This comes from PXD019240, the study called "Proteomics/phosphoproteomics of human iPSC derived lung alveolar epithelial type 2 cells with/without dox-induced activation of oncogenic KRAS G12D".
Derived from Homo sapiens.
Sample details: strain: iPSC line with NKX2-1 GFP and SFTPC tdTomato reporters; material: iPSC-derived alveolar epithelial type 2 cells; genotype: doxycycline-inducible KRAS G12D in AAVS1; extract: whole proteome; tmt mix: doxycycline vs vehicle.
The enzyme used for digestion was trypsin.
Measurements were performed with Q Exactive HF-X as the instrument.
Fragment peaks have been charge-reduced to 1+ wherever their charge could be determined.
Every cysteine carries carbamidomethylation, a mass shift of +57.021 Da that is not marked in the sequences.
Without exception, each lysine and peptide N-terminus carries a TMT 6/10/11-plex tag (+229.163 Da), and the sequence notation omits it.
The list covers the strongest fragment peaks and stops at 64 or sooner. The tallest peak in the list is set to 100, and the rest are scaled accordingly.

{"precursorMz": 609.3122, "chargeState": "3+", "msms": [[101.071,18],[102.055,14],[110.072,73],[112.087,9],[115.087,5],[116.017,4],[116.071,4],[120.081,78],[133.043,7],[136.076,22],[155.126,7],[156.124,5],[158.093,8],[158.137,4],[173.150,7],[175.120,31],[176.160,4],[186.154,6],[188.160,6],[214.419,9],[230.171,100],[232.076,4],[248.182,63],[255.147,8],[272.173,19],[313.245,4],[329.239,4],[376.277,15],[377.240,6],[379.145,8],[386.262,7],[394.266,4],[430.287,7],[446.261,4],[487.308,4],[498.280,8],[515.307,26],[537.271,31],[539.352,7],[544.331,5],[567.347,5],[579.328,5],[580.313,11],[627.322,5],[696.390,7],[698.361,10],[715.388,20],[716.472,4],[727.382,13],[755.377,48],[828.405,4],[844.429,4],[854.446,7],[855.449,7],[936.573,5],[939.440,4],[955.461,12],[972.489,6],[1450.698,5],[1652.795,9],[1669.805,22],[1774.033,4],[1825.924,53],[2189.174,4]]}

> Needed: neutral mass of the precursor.
1824.915 Da, where the mass equals 3 times (m/z − 1.00728).

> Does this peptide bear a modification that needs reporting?
None.

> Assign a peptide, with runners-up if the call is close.
FCAFVQEAESRPR
Confidence in the match: secure, 99%

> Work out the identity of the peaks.
- 101.071: immonium Q
- 102.055: immonium E
- 112.087: immonium R-NH3
- 120.081: immonium F
- 133.043: immonium C(cam)
- 158.093: y(1)-NH3
- 175.120: y(1)
- 230.171: whole tag
- 255.147: y(2)-NH3
- 272.173: y(2)
- 377.240: b(1)
- 379.145: int CAF
- 498.280: y(4)-NH3
- 515.307: y(4)
- 537.271: b(2)
- 580.313: a(3)
- 627.322: y(5)-NH3
- 698.361: y(6)-NH3
- 715.388: y(6)
- 727.382: a(4)
- 755.377: b(4)
- 844.429: y(7)
- 854.446: b(5)
- 855.449: b(5)+i
- 955.461: y(8)-NH3
- 972.489: y(8)
- 1825.924: precursor